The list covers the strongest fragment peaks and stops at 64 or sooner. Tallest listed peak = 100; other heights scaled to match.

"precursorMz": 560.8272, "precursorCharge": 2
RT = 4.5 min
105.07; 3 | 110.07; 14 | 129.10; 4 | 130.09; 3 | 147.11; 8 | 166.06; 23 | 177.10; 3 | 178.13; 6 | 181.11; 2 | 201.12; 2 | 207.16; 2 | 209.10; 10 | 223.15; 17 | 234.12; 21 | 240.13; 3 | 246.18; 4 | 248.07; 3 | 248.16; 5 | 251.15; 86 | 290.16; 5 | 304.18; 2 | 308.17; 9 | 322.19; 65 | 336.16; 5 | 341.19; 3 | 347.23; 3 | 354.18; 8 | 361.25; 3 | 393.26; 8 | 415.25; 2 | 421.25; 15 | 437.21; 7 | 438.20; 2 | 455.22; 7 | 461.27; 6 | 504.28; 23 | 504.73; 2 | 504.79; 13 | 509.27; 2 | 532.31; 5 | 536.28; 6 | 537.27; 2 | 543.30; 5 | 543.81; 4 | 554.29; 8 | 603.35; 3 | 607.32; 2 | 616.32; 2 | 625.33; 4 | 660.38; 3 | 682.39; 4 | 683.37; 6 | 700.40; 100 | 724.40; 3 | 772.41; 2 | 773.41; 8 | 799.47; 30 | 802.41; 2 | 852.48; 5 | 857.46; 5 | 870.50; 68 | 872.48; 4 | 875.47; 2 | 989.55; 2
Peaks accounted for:
147.11	y1
246.18	y2
347.23	y3
461.27	y4
532.31	y5
603.35	y6
700.40	y7
799.47	y8
870.50	y9
504.28	y10 2+
251.15	b2
322.19	b3
421.25	b4
660.38	b7
875.47	b9
129.10	y1-H2O
130.09	y1-NH3
682.39	y7-H2O
683.37	y7-NH3
989.55	y10-H2O
304.18	b3-H2O
857.46	b9-H2O
223.15	a2
393.26	a4
181.11	internal HA-CO
201.12	internal TV
209.10	internal HA
240.13	internal PAA
308.17	internal HAV
354.18	internal PAAN
455.22	internal PAANT
554.29	internal PAANTV
110.07	imm(H)
Matches:
1) LHAVPAANTVK - 99%
Formula: C50H85N15O14 | Matched intensity: 77% | Backbone bonds with an ion: 10 of 10 | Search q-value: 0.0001 | Order not shown by the fragments: none

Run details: Protein digestion was performed with trypsin. Mass spectrometer: Orbitrap Fusion Lumos.